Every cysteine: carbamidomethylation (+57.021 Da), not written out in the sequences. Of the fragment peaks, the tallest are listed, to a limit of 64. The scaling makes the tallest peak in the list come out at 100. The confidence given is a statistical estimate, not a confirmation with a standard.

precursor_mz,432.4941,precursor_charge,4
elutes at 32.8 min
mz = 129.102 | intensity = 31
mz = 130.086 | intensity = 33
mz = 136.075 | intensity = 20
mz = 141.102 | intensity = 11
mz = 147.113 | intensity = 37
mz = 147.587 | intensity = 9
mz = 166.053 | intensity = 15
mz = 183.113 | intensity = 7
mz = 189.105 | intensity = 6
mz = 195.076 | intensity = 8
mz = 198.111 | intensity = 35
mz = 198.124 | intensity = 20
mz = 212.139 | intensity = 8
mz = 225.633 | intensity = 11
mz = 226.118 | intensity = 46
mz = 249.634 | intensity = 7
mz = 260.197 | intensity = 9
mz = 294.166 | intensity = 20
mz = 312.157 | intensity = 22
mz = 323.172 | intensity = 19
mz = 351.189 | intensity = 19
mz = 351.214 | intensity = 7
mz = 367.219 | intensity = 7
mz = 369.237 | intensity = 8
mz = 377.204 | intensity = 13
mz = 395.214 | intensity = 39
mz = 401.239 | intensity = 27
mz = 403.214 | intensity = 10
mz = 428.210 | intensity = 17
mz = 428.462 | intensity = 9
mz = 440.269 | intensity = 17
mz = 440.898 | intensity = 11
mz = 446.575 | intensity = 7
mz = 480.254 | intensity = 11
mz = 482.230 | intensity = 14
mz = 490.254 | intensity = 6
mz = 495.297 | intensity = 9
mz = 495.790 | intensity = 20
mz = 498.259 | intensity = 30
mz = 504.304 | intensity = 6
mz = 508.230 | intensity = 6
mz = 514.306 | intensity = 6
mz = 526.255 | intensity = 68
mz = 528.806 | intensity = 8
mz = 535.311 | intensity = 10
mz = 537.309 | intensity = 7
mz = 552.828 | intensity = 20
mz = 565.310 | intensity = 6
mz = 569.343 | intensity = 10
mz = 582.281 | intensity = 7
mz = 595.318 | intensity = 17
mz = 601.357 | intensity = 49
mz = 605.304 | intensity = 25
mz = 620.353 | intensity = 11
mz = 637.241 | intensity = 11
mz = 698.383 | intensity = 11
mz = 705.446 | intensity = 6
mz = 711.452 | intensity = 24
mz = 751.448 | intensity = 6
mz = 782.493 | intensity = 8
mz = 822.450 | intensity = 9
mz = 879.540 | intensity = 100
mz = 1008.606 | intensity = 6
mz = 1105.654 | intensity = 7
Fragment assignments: 129.102 -> y1-H2O, 130.086 -> y1-NH3, 147.113 -> y1, 147.587 -> b2^2, 189.105 -> b3-H2O^2, 198.111 -> b3^2, 198.124 -> int. PQ-CO, 226.118 -> int. PQ, 260.197 -> y2, 294.166 -> b2, 312.157 -> b5^2, 323.172 -> int. PPQ, 351.214 -> int. PRP, 367.219 -> a3, 377.204 -> b3-H2O, 395.214 -> b3, 401.239 -> y11^3, 440.269 -> y8^2, 495.297 -> y9-H2O^2, 495.790 -> y9-NH3^2, 498.259 -> a4, 504.304 -> y9^2, 526.255 -> b4, 552.828 -> y10^2, 601.357 -> y11^2, 620.353 -> int. PAPRPT, 711.452 -> y6, 782.493 -> y7, 879.540 -> y8
Top candidate: RHTMPPQPAPRPTIK
Probability correct: 0.99
Monoisotopic mass: 1725.9461 Da
Explained intensity: 67%
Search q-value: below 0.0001
Observed mass: 1725.947 Da

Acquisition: The sample originates from Trichoplusia ni. The sample: strain: High Five cells; material: purified recombinant human UBR4/KCMF1/CALM1 complex with copurified insect proteins; extract: HisTrap affinity and size-exclusion purification. Proteins were proteolysed with trypsin. The peptide ions were fragmented by HCD; the mass spectrometer was Orbitrap Exploris 480.